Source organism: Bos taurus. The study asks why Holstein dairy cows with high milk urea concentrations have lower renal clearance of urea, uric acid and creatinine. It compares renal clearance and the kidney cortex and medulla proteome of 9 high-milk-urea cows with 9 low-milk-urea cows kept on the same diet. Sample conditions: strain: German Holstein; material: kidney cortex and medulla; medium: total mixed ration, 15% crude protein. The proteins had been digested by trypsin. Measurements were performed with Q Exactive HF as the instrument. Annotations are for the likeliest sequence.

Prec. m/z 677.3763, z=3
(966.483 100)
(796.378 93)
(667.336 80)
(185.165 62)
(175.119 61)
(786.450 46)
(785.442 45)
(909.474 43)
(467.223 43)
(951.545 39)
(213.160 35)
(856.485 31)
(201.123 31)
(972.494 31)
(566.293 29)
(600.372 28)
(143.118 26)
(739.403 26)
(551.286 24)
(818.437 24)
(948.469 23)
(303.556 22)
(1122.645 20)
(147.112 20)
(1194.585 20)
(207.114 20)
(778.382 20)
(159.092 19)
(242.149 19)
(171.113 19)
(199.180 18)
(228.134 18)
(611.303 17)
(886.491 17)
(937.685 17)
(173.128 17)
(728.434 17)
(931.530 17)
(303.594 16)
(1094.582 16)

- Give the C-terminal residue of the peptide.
  That is arginine (R).

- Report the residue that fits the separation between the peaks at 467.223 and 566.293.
  Between the peaks lies a gap of 99.070, matching valine (V), for which the residue mass is 99.068.

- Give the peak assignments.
  y1 +R 175.119, y3 +YE 467.223, y4 +V 566.293, y5 +T 667.336, y6 +E 796.378, y7 +L 909.474, y8 +G 966.483, y10 +DL 1194.585, b2 +VL 213.160, b9 951.545, y6-H2O 778.382, y8-H2O 948.469, a2 185.165, int(AV-CO) 143.118, int(AV) 171.113, int(TV-CO) 173.128, int(TV) 201.123, int(PLDAVD) 611.303

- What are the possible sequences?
  #1 VLKPLDAVDLGLETVYER | 99%

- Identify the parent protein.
  Mitochondrial ubiquitin ligase activator of NFKB 1 (MUL1, E1BGD5), residues 141 to 158.

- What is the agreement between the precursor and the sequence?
  The theoretical m/z is 677.3771, which gives an error of -1.2 ppm.